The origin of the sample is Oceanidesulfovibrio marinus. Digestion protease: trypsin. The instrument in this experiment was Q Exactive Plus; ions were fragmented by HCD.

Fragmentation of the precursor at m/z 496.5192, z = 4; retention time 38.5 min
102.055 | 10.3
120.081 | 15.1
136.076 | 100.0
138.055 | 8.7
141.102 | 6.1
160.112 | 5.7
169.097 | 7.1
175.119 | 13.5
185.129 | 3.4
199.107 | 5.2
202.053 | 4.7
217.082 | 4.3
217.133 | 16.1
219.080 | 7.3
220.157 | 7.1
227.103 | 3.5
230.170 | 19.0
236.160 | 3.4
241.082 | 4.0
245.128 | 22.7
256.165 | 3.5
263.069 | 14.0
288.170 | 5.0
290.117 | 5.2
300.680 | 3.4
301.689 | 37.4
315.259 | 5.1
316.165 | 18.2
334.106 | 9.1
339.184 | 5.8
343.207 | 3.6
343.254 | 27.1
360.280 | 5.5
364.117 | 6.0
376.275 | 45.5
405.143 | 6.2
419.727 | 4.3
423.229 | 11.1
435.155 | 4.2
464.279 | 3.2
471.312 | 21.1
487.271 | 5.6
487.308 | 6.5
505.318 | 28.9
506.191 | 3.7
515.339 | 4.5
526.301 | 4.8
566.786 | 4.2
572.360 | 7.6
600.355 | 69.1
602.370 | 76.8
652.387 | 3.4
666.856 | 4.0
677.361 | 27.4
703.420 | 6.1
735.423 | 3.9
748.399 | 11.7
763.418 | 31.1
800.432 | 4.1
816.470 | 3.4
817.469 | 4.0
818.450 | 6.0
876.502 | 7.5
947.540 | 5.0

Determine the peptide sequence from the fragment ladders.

The neutral mass of the precursor (m/z 496.5192, 4+) is 1982.048 Da.

Here is the y series, read from the C-terminus and starting from water plus a proton (19.018):
y1 376.275: +357.257 = K(+229.16)
y2 505.318: +129.043 = E
y3 602.370: +97.052 = P
y4 703.420: +101.050 = T
y5 818.450: +115.030 = D
Intact peptide (MH+) less the final y ion: 1164.60 = an open gap

The b ions, taken from the N-terminus, build up from a proton (1.007):
b1 343.254: +342.247 = L/I with the terminal +229.16
b2 471.312: +128.058 = Q
b3 600.355: +129.043 = E
b4 763.418: +163.063 = Y
b5 876.502: +113.084 = L/I
b6 947.540: +71.038 = A

The complement of y 818.450 lies 218.07 from b 947.540: a gap that fits A + M(+15.99), or M + S (order open)

Sequence with mass gaps: (tmt)-LQEYLA[218.07 Da]DTPEK(tmt). L is written for L/I.

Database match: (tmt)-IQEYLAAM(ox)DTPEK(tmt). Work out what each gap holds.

- AM(ox): calculated 218.073, observed 218.07
Its calculated mass is 1982.044 Da, and the precursor gives 1982.048.

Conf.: very strong
Identified fragments: 136.076 Y immonium, 602.370 y3+, 600.355 b3+, 376.275 y1+, 301.689 y3++, 763.418 b4+, 505.318 y2+, 343.254 b1+, 471.312 b2+, 230.170 whole tag, 263.069 int M(ox)D, 102.055 E immonium, 334.106 int AM(ox)D, 572.360 a3+, 876.502 b5+, 219.080 int AM(ox), 487.308 y2-H2O+, 405.143 int AAM(ox)D, 703.420 y4+, 818.450 y5+, 364.117 int M(ox)DT, 199.107 int TP, 290.117 int AAM(ox), 315.259 a1+, 947.540 b6+, 217.082 int DT, 435.155 int AM(ox)DT, 800.432 y5-H2O+, 735.423 a4+, 343.207 y4-H2O++, 256.165 int LAA, 227.103 int PE, 185.129 int LA